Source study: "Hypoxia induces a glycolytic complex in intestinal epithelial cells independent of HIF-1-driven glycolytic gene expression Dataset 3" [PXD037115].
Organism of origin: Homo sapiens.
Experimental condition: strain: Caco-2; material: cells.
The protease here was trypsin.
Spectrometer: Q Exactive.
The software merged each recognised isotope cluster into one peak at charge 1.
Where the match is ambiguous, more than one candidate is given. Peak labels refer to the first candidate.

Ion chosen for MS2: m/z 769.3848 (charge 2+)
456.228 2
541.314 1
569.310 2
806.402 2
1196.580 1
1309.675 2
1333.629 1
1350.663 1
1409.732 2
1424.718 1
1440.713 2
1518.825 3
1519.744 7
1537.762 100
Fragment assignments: 806.402 [y7]; 1196.580 [y10 +NLY]; 1309.675 [y11 +I]; 1440.713 [y12 +M]; 456.228 [b4]; 569.310 [b5 +L]; 541.314 [a5]; 1537.762 [parent]
Assignment: PMINLYTDRETGK
P(correct): 90%
Mods: none; Molecular formula: C66H108N18O22S; Calculated mass: 1536.7606 Da; Precursor error: -3.6 ppm; Bond coverage: 6 of 12; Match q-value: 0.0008; Species: Homo sapiens; Observed mass: 1536.755 Da; Cleavage: one end was not made by the enzyme; Residues whose order the peaks leave open: T7-K13